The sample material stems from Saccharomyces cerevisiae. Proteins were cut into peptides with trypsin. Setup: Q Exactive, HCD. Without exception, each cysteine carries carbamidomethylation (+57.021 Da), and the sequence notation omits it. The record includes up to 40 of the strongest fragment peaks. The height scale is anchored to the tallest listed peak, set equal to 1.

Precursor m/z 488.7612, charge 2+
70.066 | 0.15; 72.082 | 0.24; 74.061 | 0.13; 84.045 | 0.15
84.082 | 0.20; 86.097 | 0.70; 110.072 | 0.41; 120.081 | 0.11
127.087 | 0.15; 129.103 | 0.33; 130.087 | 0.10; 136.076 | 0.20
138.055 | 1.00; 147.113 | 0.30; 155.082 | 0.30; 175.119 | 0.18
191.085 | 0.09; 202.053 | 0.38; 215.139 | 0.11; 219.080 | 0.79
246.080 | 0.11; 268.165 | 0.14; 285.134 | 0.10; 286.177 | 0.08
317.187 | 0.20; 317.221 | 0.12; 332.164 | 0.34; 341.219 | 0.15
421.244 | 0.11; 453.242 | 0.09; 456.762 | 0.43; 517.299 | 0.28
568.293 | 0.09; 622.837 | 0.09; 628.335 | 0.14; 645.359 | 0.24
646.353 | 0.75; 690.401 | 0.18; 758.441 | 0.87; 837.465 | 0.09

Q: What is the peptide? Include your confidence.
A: AM(ox)LQAEGIK (prob. 99%)

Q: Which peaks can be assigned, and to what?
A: [(84.045, "E-H2O immonium"), (84.082, "K-NH3 immonium"), (86.097, "L/I immonium"), (129.103, "y1-H2O"), (130.087, "y1-NH3"), (147.113, "y1"), (155.082, "b2-CH4SO"), (191.085, "a2"), (219.080, "b2"), (268.165, "b3-CH4SO"), (317.221, "y3"), (332.164, "b3"), (421.244, "y8-CH4SO^2+"), (453.242, "y8^2+"), (456.762, "parent-CH4SO^2+"), (517.299, "y5"), (628.335, "y6-NH3"), (645.359, "y6"), (758.441, "y7")]

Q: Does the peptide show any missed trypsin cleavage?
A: The peptide contains none.

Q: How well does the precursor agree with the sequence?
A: Using the theoretical m/z of 488.7602, one obtains an error of +2.0 ppm.